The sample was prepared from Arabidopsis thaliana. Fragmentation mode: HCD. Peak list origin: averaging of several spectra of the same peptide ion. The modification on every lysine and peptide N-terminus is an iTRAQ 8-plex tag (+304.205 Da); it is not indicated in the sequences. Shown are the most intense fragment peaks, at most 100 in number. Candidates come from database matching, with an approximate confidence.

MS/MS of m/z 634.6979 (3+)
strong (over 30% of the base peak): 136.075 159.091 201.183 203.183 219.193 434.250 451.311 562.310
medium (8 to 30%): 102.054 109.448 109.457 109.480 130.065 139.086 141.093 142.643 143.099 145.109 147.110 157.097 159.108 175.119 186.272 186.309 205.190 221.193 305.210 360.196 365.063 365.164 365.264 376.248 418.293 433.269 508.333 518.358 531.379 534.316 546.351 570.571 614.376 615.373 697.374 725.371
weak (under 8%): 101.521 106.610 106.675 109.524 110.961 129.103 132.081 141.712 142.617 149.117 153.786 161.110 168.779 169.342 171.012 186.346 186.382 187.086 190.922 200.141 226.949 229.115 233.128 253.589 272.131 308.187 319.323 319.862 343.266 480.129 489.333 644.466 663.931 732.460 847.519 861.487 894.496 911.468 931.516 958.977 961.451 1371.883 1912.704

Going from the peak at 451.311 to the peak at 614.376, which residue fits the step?
The peaks are 163.065 apart, matching tyrosine (Y) with residue mass 163.063.

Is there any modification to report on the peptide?
No modification to report.

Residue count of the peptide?
12 residues.

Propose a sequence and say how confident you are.
AGISVEEANIYK, very high

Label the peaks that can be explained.
451.311 y1
614.376 y2
376.248 b1
433.269 b2
546.351 b3
732.460 b5
861.487 b6
615.373 b4-H2O
518.358 a3
102.054 immonium E
136.075 immonium Y
305.210 cleaved tag

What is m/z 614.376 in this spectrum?
The peak at m/z 614.376 comes from y2, that is, the last 2 residues (YK), charge 1+.

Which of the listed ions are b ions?
b1, b2, b3, b5 and b6.